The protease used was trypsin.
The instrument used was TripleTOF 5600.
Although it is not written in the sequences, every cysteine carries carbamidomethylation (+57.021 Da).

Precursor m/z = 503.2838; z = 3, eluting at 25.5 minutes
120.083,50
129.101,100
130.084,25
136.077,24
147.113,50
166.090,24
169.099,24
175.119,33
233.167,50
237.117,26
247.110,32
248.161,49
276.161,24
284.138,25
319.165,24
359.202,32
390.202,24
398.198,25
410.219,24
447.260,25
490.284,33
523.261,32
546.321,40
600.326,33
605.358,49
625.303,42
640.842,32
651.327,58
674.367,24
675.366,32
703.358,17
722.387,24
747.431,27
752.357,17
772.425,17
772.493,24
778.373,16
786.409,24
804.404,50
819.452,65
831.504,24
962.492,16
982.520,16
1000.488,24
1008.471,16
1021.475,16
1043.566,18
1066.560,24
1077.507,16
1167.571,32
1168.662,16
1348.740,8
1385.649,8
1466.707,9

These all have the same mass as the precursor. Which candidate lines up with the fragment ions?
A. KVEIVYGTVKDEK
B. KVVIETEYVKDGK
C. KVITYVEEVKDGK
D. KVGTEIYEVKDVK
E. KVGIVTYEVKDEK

KVITYVEEVKDGK (C).

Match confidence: 99%
Assignments:
129.101  y1-H2O
130.084  y1-NH3
136.077  immonium Y
147.113  y1
319.165  y3
447.260  y4
546.321  y5
605.358  b5
640.842  y11++
675.366  y6
786.409  y7-H2O
804.404  y7
1043.566  b9-H2O
1066.560  y9
1167.571  y10